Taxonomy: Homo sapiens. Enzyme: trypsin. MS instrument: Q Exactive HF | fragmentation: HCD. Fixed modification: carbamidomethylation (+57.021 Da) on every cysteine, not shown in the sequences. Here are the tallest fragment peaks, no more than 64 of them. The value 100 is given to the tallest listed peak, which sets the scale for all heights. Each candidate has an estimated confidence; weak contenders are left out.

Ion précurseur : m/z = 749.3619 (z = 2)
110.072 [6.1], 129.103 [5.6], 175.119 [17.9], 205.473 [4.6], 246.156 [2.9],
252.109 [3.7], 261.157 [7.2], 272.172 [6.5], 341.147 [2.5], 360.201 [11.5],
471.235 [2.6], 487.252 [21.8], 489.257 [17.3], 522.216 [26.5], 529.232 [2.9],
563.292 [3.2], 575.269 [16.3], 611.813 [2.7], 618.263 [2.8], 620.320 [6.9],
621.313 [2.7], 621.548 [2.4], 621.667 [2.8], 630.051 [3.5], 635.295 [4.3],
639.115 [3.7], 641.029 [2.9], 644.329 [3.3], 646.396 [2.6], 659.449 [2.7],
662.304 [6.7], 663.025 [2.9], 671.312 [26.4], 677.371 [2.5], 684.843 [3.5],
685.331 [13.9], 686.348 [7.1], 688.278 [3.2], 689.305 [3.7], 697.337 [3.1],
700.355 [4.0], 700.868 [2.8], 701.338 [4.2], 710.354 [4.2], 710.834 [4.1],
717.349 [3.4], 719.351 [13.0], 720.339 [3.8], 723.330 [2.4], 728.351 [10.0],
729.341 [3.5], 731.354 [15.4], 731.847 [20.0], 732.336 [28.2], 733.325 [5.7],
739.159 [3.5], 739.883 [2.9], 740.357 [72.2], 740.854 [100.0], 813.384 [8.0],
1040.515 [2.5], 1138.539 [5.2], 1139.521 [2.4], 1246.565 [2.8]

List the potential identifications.
* EENRRPPSGDNAR, probability 0.99

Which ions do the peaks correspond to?
740.854 is precursor-NH3++ | 740.357 is precursor-H2O++ | 175.119 is y_1+ | 685.331 is b_5+ | 360.201 is y_3+ | 813.384 is y_8+ | 620.320 is y_11++ | 662.304 is b_12++ | 1138.539 is b_10+ | 684.843 is y_12++ | 563.292 is y_10++ | 529.232 is b_4+ | 246.156 is y_2+ | 618.263 is b_11-NH3++ | 611.813 is y_11-NH3++

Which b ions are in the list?
b4, b5, b10 and b12.

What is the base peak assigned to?
m/z 740.854 is assigned as precursor-NH3++, that is, the whole peptide after loss of ammonia.